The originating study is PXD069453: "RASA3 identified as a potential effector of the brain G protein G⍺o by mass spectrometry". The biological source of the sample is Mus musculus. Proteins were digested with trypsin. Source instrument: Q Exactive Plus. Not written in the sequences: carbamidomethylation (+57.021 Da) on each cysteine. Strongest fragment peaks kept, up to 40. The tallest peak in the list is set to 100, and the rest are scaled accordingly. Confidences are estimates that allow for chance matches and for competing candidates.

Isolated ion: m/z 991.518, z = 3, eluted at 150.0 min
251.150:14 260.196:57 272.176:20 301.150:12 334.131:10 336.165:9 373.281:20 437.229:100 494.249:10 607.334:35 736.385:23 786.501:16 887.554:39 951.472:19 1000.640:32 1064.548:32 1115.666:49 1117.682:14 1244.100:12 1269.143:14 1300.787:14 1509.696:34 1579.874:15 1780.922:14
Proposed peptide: WLHGLESQIQSDDYGKDLTSVNILLK (confidence 99%)
Chemical formula: C133H210N34O43 | Calculated mass: 2971.5291 Da | Intensity explained: 90% | Bond coverage: 16 of 25 | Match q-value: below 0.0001 | From protein: Spectrin beta chain, non-erythrocytic 1 (Sptbn1, Q62261) | Organism: Mus musculus
Assigned peaks: 437.229 [b3+], 260.196 [y2+], 1115.666 [y10+], 887.554 [y8+], 607.334 [b5+], 1509.696 [b13+], 1000.640 [y9+], 1064.548 [b9+], 736.385 [b6+], 373.281 [y3+], 272.176 [a2+], 951.472 [b8+], 786.501 [y7+], 251.150 [LH internal], 1300.787 [y12+], 1780.922 [y16+], 1244.100 [b22++], 301.150 [GKD internal], 494.249 [b4+]